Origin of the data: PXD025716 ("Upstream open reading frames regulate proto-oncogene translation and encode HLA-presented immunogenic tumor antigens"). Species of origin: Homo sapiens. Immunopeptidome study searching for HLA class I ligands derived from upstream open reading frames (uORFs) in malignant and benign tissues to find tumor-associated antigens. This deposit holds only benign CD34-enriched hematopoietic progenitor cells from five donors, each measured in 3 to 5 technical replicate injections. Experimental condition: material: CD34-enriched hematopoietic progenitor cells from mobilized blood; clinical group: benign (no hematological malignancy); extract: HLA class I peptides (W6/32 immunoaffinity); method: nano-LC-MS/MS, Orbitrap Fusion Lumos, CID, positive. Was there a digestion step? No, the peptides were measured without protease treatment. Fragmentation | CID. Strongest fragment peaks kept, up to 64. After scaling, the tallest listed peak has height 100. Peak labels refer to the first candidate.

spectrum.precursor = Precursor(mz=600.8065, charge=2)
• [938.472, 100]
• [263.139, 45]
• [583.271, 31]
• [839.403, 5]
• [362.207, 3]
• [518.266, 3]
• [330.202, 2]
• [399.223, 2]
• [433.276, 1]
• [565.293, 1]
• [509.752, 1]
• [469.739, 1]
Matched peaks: y2 +PF = 263.139, y3 +V = 362.207, b7 = 839.403, b8 +V = 938.472, b8++ = 469.739, b9++ +P = 518.266, b9-NH3++ = 509.752
Possible sequences:
1) FRYGSDIVPF (fairly high, 90%)
Theoretical neutral mass: 1199.5975 Da | Precursor mass error: +0.8 ppm | Share of listed intensity explained: 81% | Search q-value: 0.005 | Species: Homo sapiens | Observed mass: 1199.598 Da